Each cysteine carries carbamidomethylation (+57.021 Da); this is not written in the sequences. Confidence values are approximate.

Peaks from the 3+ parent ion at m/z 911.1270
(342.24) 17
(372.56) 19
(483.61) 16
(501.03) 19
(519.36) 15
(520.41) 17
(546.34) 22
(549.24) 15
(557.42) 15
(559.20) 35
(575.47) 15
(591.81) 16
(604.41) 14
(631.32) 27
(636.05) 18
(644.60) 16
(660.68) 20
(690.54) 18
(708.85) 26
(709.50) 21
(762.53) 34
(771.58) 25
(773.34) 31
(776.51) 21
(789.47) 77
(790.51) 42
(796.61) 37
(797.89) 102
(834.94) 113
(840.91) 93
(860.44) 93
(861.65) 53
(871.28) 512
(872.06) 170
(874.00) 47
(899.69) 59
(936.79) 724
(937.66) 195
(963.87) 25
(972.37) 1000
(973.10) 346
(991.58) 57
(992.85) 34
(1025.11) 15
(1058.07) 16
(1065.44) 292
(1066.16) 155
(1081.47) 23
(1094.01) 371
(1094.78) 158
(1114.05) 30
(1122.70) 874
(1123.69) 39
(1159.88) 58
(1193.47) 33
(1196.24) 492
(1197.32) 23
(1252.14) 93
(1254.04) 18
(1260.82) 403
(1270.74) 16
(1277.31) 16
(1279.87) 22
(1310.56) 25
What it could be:
#1 IVEFGGWAMPVQFSSIKEEHNAVR | strong
PTMs: none | Chemical formula: C124H187N33O35S | Theoretical neutral mass: 2730.3588 Da | Share of listed intensity explained: 45% | Bonds covered: 7 of 23 | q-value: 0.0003 | Observed mass: 2730.359 Da | Order not shown by the fragments: I1-E3, F4-G5, P10-Q12, F13-R24
What each peak is: 972.37 -> y17(2+); 936.79 -> y16(2+); 871.28 -> y15(2+); 1094.01 -> y19(2+); 1065.44 -> y18(2+); 797.89 -> y21(3+); 860.44 -> b8; 789.47 -> b7; 991.58 -> b9; 790.51 -> b7 iso1; 708.85 -> y12(2+); 771.58 -> b7-18; 546.34 -> b5

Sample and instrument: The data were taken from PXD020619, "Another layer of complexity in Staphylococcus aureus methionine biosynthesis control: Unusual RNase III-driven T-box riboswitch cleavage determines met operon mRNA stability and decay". Species of origin: Staphylococcus aureus subsp. aureus str. Newman. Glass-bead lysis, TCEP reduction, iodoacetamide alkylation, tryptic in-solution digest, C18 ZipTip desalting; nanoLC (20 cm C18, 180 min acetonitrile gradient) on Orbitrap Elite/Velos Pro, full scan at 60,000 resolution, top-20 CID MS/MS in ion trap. Experimental condition: strain: Newman; material: cells; medium: chemically defined medium without methionine; treatment: methionine addition after methionine deprivation; dose: 10 mM methionine. Digestion of the proteins employed trypsin. Fragment masses are of low resolution, good to about 0.5 m/z.